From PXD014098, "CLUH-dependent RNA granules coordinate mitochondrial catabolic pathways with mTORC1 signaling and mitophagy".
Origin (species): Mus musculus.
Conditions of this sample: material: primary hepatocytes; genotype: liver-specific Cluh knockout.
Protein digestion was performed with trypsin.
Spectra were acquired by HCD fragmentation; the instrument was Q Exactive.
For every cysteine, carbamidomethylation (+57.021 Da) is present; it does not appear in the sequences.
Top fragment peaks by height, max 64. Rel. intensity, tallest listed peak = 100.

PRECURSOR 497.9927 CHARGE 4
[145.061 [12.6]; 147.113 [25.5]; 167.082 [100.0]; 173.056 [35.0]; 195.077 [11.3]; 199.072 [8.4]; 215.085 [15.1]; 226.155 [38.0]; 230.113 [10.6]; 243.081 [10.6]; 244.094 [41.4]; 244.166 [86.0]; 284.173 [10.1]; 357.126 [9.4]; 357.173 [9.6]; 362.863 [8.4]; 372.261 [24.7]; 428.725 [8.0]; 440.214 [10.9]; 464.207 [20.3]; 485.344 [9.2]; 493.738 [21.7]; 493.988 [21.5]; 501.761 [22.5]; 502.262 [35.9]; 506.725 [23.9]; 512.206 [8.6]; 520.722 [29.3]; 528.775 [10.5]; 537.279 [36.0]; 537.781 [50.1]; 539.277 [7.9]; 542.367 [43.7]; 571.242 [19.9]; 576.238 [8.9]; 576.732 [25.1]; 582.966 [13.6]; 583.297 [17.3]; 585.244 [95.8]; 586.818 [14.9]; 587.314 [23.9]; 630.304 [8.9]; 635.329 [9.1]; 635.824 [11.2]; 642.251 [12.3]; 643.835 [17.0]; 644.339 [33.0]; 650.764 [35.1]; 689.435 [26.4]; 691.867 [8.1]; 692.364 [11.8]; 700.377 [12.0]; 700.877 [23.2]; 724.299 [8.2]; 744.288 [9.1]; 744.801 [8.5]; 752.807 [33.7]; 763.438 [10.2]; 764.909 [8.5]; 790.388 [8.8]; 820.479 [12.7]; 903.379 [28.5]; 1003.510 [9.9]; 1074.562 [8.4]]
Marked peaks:
* 147.11 = y1+
* 244.17 = y2+
* 372.26 = y3+
* 485.34 = y4+
* 542.37 = y5+
* 689.44 = y6+
* 820.48 = y7+
* 362.86 = y9+++
* 502.26 = y12+++
* 582.97 = y14+++
* 243.08 = b2+
* 357.13 = b3+
* 903.38 = b7+
* 520.72 = b8++
* 585.24 = b9++
* 650.76 = b10++
* 724.30 = b11++
* 752.81 = b12++
* 226.16 = y2-H2O+
* 512.21 = b8-NH3++
* 576.24 = b9-H2O++
* 576.73 = b9-NH3++
* 642.25 = b10-NH3++
* 215.09 = a2+
* 493.74 = parent-NH3++++
* 493.99 = parent-NH3++++ iso1
* 583.30 = y14+++ iso1
Suggested sequence: (pyro)-QMNQRFDHEMFGLKPK
Conf.: secure, 99%
Other possibilities: none
PTMs: cyclisation to pyroglutamate on the N-terminus
Calculated monoisotopic mass: 1987.9397 Da
Error: +1.0 ppm
Bonds covered: 12 of 15
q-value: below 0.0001
From protein: Flavin-containing monooxygenase 5 (Fmo5, P97872)
Residues: 260-275
Order not shown by the fragments: Q1-M2, R5-D7